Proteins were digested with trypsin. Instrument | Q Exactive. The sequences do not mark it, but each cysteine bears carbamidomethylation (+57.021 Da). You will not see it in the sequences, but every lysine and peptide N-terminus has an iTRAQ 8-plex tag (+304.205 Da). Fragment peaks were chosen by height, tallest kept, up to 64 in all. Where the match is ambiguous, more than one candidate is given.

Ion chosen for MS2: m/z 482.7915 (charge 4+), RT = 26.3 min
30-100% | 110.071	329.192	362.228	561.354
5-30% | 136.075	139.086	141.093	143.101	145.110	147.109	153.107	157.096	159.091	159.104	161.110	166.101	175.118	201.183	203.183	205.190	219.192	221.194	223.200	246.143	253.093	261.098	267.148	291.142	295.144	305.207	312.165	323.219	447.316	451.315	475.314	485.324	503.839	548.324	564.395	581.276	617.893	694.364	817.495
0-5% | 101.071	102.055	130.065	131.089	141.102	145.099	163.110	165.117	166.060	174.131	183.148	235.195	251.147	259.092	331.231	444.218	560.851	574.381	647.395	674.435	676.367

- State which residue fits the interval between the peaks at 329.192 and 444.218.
  The interval measures 115.026 and matches aspartate (D), residue mass 115.027.

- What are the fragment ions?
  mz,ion
175.118,y1+
329.192,y3+
444.218,y4+
581.276,y5+
291.142,y5++
694.364,y6+
362.228,b1+
475.314,b2+
574.381,b3+
503.839,b4++
561.354,b5++
617.893,b6++
674.435,b7++
312.165,y3-NH3+
447.316,a2+
251.147,int IH
253.093,int HD
647.395,int VKD
110.071,imm(H)
305.207,cleaved tag

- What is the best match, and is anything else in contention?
  GIVKDIIHDPGR (0.99)